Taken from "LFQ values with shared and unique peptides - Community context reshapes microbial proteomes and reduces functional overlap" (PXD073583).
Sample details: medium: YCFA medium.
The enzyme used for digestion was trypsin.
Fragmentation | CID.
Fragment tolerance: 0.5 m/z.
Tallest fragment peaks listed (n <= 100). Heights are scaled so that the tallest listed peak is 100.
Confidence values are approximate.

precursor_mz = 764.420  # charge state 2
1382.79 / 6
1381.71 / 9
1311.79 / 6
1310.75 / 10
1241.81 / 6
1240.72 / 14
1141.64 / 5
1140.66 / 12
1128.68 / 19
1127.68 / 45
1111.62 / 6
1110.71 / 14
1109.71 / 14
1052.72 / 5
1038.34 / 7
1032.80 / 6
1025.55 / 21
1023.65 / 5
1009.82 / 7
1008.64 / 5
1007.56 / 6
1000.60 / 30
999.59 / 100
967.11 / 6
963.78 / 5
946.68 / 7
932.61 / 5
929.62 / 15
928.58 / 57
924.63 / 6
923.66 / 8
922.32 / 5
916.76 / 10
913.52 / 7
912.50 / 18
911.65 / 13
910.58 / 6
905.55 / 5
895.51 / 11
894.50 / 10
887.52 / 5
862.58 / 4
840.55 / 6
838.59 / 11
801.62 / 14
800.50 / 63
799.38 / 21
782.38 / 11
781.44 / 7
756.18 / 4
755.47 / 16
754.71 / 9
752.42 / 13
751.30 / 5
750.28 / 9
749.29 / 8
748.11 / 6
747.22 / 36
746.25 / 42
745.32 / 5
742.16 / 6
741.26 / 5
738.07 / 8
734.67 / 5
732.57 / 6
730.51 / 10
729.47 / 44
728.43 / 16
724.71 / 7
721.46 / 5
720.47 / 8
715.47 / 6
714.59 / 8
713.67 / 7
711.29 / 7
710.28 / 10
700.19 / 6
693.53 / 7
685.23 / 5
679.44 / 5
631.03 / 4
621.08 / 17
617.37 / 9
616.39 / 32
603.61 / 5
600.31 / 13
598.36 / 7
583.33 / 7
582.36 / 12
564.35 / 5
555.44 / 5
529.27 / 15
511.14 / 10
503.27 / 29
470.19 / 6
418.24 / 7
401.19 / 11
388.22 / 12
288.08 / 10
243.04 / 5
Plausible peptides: {"TGELQAQALLDGLAK": 0.99}
Modifications: none
Elemental formula: C66H114N18O23
Bonds covered: 11 of 14
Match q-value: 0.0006
Source protein: Putative multiple sugar transport system substrate-binding protein (SAMN02745229_01101, A0A1M5WNV7)
Stretches of unproven order: T1-E3, G12-L13
Peak labels:
mz,ion
388.22,y4
503.27,y5
616.39,y6
729.47,y7
800.50,y8
928.58,y9
999.59,y10
1127.68,y11
564.35,y11++
1240.72,y12
621.08,y12++
288.08,b3
401.19,b4
529.27,b5
600.31,b6
728.43,b7
799.38,b8
912.50,b9
1025.55,b10
1140.66,b11
1310.75,b13
1381.71,b14
598.36,y6-H2O
910.58,y9-H2O
1109.71,y11-H2O
1110.71,y11-NH3
582.36,b6-H2O
710.28,b7-H2O
781.44,b8-H2O
782.38,b8-NH3
894.50,b9-H2O
895.51,b9-NH3
1007.56,b10-H2O
755.47,parent-H2O++
617.37,y6 iso1
730.51,y7 iso1
801.62,y8 iso1
913.52,b9 iso1
929.62,y9 iso1
1000.60,y10 iso1
1111.62,y11-NH3 iso1
1128.68,y11 iso1
1141.64,b11 iso1
1241.81,y12 iso1
1311.79,b13 iso1
1382.79,b14 iso1